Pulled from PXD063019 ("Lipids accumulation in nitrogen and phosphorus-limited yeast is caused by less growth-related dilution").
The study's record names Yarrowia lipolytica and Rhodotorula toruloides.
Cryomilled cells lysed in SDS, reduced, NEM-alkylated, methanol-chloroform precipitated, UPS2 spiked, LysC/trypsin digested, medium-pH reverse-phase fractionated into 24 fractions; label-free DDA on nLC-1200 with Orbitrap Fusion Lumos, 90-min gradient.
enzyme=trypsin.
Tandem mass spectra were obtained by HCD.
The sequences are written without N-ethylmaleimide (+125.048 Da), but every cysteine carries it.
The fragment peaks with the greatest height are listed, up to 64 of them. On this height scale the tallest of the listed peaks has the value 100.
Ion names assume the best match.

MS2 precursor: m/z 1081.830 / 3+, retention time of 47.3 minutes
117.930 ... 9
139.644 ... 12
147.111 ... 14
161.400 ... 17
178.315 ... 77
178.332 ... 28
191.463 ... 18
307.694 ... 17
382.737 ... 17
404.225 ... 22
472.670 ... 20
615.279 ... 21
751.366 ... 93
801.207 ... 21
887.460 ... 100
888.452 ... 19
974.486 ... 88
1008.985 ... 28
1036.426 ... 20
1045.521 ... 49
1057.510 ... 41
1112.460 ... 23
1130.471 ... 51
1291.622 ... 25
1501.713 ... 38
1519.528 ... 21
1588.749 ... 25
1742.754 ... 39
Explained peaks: y4 (404.23) | y9 (887.46) | y10 +S (974.49) | y11 +A (1045.52) | y16 (1501.71) | y16 2+ (751.37) | y17 +S (1588.75) | y21 2+ (1008.99) | y22 2+ +P (1057.51) | y26 2+ (1291.62) | b11 (1130.47) | b17 (1742.75) | b11-H2O (1112.46)
Top candidate: EASSSAEPYHAPPPAYSPSGSQASPSLADAASR
Est. probability: 90%
Not ruled out: n/a
Modified residues: none | Elemental formula: C138H207N39O52 | Calculated mass: 3242.4752 Da | Share of listed intensity explained: 65% | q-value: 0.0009 | Order not shown by the fragments: E1-E7, P8-A11, P13-Y16, P18-Q22, P25-D29, A30-R33